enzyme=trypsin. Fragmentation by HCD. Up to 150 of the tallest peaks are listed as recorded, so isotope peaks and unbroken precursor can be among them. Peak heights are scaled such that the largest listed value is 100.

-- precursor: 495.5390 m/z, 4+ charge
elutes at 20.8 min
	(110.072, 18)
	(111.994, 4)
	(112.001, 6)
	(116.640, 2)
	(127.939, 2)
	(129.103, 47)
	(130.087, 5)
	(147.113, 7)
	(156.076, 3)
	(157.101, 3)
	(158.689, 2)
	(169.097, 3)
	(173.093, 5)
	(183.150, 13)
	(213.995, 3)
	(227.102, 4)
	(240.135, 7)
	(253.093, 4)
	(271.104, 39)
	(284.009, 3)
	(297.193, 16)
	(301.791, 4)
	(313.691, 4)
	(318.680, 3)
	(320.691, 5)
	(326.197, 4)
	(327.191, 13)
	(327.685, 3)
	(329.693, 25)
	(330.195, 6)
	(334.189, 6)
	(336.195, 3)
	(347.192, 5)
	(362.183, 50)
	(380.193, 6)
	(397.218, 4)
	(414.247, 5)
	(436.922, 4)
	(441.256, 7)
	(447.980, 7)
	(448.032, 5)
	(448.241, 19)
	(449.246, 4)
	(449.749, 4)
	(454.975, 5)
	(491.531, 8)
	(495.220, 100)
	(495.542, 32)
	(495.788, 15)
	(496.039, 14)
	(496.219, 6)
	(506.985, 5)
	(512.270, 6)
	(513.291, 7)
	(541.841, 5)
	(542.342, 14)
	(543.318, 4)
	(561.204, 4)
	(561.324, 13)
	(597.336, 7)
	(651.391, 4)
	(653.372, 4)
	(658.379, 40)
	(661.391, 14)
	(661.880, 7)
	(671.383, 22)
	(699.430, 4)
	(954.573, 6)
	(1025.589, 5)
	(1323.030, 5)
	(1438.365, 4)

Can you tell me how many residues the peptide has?
Residue count: 17.

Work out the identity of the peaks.
129.103 y1-18, 130.087 y1-17, 147.113 y1, 169.097 int PA, 173.093 int TA, 227.102 int EP, 297.193 int KPA, 320.691 y6-18^2+, 327.191 b5-18^2+, 327.685 b5-17^2+, 329.693 y6^2+, 330.195 y6^2+ M+1, 336.195 b5^2+, 347.192 y3, 397.218 b3-17, 414.247 b3, 436.922 y12^3+, 441.256 b11^3+, 448.241 y4, 449.246 y4 M+1, 495.542 p^4+, 495.788 p^4+ M+1, 496.039 p^4+ M+2, 512.270 int PLTAE, 513.291 b8^2+, 542.342 b4, 543.318 y5-18, 561.324 y5, 597.336 b10^2+, 653.372 b5-18, 658.379 y6, 661.391 b11^2+, 671.383 b5, 954.573 y9

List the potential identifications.
KREKEPEKPAKPLTAEK (confidence 99%)

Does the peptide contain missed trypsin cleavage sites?
The count is 3, after K1, R2 and K4.

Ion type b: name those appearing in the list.
b3, b4, b5, b8, b10 and b11.

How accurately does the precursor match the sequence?
The calculated m/z is 495.5376, so the error is +2.9 ppm.

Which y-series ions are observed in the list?
y1, y3, y4, y5, y6, y9 and y12.